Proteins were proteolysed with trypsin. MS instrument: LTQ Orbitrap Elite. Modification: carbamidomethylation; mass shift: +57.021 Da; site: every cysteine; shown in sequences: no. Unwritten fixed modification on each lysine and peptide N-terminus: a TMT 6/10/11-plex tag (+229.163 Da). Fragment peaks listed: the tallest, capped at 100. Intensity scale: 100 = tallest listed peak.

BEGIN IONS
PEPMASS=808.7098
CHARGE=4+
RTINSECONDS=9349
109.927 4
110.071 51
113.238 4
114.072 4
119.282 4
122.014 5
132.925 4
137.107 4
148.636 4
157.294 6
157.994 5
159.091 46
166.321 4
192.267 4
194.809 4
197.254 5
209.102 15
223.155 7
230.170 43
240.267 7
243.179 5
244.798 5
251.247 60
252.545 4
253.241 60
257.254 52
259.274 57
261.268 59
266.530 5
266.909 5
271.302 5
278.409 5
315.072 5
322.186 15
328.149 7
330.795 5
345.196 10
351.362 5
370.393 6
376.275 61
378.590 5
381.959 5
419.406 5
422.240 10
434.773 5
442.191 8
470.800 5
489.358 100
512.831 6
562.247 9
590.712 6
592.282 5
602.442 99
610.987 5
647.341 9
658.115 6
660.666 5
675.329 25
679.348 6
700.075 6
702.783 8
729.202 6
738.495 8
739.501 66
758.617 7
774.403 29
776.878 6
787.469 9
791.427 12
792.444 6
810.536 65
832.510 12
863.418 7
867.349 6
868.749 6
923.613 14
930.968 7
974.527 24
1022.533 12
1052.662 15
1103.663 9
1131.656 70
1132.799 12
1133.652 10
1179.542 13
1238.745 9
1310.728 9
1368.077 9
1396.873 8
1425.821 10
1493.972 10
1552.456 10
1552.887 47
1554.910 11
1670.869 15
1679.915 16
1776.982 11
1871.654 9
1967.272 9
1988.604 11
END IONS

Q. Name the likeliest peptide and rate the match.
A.
#1 DGCIVKPPVQPETNWEIAHLIK, probability 99%

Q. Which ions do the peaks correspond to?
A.
imm H: 110.071
imm W: 159.091
internal AH: 209.102
cleaved tag: 230.170
internal IAH: 322.186
internal PET: 328.149
b1: 345.196
y1: 376.275
internal PPVQ: 422.240
internal PETN: 442.191
y2: 489.358
b3: 562.247
y3: 602.442
a4: 647.341
b4: 675.329
y4: 739.501
b5: 774.403
y5: 810.536
y6: 923.613
y7: 1052.662
a6: 1103.663
b6: 1131.656
y8: 1238.745
b10: 1552.887
y12: 1679.915

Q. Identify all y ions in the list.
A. y1, y2, y3, y4, y5, y6, y7, y8 and y12.

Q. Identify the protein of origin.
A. Proteasome subunit beta (MGAL_10B037470, A0A8B6BMX1), residues 199 to 220; number of other genes with the same peptide: 1.

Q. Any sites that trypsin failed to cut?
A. No, none.